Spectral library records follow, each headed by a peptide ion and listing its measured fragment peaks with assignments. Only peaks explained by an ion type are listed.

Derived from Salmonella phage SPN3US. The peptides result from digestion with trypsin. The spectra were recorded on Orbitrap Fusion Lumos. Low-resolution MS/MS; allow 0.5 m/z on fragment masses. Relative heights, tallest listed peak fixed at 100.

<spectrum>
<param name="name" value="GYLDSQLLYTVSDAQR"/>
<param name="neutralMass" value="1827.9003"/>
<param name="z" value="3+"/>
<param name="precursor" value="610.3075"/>
<Mz>136.19 175.20 193.17 221.17 245.25 334.23 374.23 489.28 576.32 577.28 664.36 675.38 776.41 939.43 1052.55</Mz>
<y>66 21 59 41 16 13 35 25 100 11 10 50 53 54 13</y>
<label>"immonium Y" "y1+" "a2+" "b2+" "y4++" "b3+" "y3+" "y4+" "y5+" "y5+ isotope" "b6+" "y6+" "y7+" "y8+" "y9+"</label>
</spectrum>
How sure: confident